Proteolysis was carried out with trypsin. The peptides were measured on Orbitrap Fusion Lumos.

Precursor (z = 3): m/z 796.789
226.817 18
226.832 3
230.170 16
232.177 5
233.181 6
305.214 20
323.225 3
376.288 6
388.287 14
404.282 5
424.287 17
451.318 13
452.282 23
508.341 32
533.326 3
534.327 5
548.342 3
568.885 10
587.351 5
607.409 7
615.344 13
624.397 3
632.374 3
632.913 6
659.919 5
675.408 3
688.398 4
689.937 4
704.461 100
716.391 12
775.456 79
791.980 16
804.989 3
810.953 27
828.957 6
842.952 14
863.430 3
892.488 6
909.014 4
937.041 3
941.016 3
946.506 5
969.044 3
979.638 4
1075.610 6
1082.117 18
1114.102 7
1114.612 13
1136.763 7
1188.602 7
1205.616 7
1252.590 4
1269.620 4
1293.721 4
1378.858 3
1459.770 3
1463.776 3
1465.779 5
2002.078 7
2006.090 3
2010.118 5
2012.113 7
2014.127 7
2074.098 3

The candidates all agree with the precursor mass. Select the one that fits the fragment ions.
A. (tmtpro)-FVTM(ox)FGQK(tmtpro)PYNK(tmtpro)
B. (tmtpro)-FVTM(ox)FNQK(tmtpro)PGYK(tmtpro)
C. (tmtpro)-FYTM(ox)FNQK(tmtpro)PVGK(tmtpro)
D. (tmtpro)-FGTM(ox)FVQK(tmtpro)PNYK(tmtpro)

Candidate C. b and y ions matched in the spectrum: 4 for A, 6 for B, 17 for C and 3 for D.

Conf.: 99%
Assignments:
305.214 → cleaved tag
424.287 → a1
451.318 → y1
452.282 → b1
508.341 → y2
568.885 → y5++
587.351 → a2
607.409 → y3
615.344 → b2
624.397 → y6-NH3++
632.913 → y6++
675.408 → int(NQK(tmtpro))
688.398 → a3
689.937 → y7++
704.461 → y4
716.391 → b3
775.456 → precursor-CH4SO+++
842.952 → b8++
863.430 → b4
937.041 → y11-CH4SO++
941.016 → b10++
969.044 → y11++
1136.763 → y5
1188.602 → b7-CH4SO
1252.590 → b7
1378.858 → y7